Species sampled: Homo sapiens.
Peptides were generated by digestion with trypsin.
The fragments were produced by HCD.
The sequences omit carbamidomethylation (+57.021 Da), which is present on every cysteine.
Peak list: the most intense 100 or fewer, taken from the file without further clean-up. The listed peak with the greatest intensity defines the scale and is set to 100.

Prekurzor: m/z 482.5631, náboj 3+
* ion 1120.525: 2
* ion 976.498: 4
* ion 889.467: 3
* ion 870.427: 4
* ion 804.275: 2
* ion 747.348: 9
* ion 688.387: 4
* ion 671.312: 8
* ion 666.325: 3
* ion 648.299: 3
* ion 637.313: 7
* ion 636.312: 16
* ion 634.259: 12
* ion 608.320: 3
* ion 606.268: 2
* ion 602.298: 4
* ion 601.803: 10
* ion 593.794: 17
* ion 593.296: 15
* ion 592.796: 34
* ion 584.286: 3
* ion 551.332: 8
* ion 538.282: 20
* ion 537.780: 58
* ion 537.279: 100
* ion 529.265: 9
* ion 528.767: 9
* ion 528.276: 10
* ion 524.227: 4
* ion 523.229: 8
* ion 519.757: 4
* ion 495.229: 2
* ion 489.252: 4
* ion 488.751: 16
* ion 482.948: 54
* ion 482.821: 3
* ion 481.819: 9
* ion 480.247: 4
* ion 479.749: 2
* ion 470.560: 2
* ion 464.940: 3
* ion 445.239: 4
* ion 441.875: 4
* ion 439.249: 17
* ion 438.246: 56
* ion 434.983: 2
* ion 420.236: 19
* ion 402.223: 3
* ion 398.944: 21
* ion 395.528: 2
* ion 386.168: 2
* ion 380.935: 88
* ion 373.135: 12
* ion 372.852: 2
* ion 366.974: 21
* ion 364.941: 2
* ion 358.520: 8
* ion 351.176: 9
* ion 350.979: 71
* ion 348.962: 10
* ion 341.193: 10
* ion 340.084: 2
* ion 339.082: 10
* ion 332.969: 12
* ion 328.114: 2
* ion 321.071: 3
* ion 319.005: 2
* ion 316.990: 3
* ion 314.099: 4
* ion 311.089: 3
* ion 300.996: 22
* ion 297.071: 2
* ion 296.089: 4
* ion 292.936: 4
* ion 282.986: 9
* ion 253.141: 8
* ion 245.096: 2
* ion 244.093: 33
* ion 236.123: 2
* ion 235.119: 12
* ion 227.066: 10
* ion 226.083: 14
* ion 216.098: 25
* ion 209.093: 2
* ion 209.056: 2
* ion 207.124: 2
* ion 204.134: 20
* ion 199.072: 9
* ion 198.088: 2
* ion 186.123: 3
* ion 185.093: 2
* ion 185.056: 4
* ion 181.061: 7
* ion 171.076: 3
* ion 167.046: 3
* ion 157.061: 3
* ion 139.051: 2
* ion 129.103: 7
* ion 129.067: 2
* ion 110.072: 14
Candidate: NEEPSSNHIPHGK, high
Modified residues: none | Calculated monoisotopic mass: 1444.6695 Da | Precursor mass error: -1.4 ppm | Cleavages seen: 10 of 12 | Protein: Protein GOLM2 (GOLM2, Q6P4E1) | Protein positions: 228-240 | Protein's organism: Homo sapiens | Order taken from the database: S6-N7, G12-K13
Identified fragments: y10(2+) = 537.279, y10(2+) M+1 = 537.780, y4 = 438.246, y11-H2O(2+) = 592.796, b2 = 244.093, a2 = 216.098, y10(2+) M+2 = 538.282, y2 = 204.134, y4-H2O = 420.236, y4 M+1 = 439.249, y11-H2O(2+) M+2 = 593.794, PSSNHI internal = 636.312, y9(2+) = 488.751, y11-H2O(2+) M+1 = 593.296, b2-H2O = 226.083, Imm-H = 110.072, b3 = 373.135, PH internal = 235.119, y11(2+) = 601.803, b2-NH3 = 227.066, y10-H2O(2+) = 528.276, y3 = 341.193, y10-NH3(2+) M+1 = 529.265, y10-NH3(2+) = 528.767, y10(3+) = 358.520, y5 = 551.332, PSSNH internal = 523.229, PSSNHI internal M+1 = 637.313, y1-H2O = 129.103, y9 = 976.498, y8(2+) = 445.239, y9(2+) M+1 = 489.252, y6 = 688.387, y2-H2O = 186.123, y8 = 889.467, y12(2+) = 666.325, b2 M+1 = 245.096, PSSN internal = 386.168, PH-CO internal = 207.124, PS internal = 185.093, y9-H2O(2+) = 479.749, PH internal M+1 = 236.123